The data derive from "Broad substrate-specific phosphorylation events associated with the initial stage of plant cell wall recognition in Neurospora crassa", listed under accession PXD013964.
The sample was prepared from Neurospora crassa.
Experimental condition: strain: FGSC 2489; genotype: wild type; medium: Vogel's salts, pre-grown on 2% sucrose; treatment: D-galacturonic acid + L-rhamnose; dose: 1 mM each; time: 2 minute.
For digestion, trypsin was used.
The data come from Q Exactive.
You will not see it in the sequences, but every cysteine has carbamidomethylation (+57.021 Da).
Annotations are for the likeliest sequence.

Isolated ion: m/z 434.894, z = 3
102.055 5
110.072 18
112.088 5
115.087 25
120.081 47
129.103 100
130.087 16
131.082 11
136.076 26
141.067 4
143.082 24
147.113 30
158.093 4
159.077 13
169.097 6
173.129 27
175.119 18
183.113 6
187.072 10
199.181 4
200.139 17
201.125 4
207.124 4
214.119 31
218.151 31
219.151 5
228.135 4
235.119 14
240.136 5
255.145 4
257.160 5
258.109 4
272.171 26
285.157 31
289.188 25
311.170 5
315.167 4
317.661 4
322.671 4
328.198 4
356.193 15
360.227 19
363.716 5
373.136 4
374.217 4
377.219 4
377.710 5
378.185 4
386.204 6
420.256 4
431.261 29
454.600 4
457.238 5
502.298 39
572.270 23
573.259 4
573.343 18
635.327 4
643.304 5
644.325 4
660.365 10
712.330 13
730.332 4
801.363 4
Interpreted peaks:
mz,ion
147.113,y1 +K
218.151,y2 +A
289.188,y3 +A
360.227,y4 +A
431.261,y5 +A
502.298,y6 +A
573.343,y7 +A
660.365,y8 +S
200.139,b2 +AK
386.204,b4 +AD
457.238,b5 +A
572.270,b6 +D
643.304,b7 +A
730.332,b8 +S
801.363,b9 +A
129.103,y1-H2O
130.087,y1-NH3
201.125,y2-NH3
183.113,b2-NH3
712.330,b8-H2O
214.119,internal AAA
258.109,internal ADA
285.157,internal AAAA
315.167,internal KAD
373.136,internal ADAD
Peptide candidates:
1) AKADADASAAAAAAK: 99%
Modifications: none; Elemental formula: C53H91N17O21; Intensity explained: 55%; Backbone bonds with an ion: 12 of 14; Organism: Neurospora crassa